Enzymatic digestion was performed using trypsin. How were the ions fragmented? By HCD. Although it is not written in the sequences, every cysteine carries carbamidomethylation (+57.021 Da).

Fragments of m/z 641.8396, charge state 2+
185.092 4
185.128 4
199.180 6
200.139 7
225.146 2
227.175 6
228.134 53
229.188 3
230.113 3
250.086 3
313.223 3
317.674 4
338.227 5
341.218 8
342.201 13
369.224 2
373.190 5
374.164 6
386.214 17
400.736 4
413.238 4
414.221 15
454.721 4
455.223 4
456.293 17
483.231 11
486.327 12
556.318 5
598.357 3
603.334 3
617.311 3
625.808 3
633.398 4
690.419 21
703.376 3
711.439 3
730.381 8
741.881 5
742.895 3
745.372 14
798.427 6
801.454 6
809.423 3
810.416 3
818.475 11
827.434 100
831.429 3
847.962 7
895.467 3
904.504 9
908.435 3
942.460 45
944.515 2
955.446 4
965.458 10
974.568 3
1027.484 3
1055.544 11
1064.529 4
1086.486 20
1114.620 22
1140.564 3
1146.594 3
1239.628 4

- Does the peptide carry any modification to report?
  Yes, the peptide carries carbamylation on the N-terminus.

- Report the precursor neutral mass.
  1281.665 Da, where the mass equals 2 times (m/z − 1.00728).

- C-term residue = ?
  Arginine, R.

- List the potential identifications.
  [Carbamyl]-ALIDPSSGLPNR
Posterior probability: 99%

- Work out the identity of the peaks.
  185.092 internal PS | 199.180 internal LI-CO | 200.139 a2 | 227.175 internal LI | 228.134 b2 | 313.223 a3 | 341.218 b3 | 342.201 internal LID | 386.214 y3 | 414.221 y8²⁺ | 556.318 y5 | 730.381 y7 | 809.423 y8-H2O | 827.434 y8 | 942.460 y9 | 1055.544 y10

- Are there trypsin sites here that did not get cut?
  Missed sites: 0.